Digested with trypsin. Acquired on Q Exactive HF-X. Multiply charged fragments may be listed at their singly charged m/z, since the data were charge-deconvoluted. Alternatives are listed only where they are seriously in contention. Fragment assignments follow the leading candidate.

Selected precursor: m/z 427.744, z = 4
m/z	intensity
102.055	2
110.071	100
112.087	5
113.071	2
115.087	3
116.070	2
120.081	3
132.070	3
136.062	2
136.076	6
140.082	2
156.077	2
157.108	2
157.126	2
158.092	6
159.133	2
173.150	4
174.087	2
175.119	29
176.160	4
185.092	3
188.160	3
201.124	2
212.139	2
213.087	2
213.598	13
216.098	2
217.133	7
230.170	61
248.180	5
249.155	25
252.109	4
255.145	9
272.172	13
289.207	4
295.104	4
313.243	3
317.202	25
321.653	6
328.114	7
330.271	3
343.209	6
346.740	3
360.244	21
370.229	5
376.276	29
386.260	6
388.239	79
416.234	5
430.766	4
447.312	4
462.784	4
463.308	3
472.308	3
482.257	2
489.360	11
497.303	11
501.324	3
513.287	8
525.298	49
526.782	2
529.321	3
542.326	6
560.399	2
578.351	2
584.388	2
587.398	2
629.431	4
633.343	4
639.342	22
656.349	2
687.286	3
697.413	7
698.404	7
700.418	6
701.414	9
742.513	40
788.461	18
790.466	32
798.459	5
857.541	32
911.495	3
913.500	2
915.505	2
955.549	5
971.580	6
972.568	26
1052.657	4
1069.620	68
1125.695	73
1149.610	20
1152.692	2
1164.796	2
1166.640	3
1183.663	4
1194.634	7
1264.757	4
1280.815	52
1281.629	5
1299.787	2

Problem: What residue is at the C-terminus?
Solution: That is arginine (R).

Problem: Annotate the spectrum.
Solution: y1 +R (175.119), y2 +P (272.172), y3 +K(tmt) (629.431), y4 +I (742.513), y5 +D (857.541), y6 +D (972.568), y7 +P (1069.620), y8 +N (1183.663), b1 +(tmt)-S (317.202), b2 +A (388.239), b3 +H (525.298), b4 +N (639.342), y1-H2O (157.108), y1-NH3 (158.092), y2-NH3 (255.145), y6-NH3 (955.549), y8-NH3 (1166.640), b2-H2O (370.229), a1 (289.207), a2 (360.244), a3 (497.303), int. PD-CO (185.092), int. PD (213.087), int. HN (252.109), int. PDD (328.114), int. PDDIK(tmt) (798.459), Imm-H (110.071), Imm-R-NH3 (112.087), whole tag (230.170)

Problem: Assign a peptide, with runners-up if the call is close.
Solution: (tmt)-SAHNPDDIK(tmt)PR
Certainty: 99%
Other candidates: none close

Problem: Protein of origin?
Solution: Protein CASC3 (CASC3, O15234), residues 246 to 256.

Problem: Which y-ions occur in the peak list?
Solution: y1, y2, y3, y4, y5, y6, y7 and y8.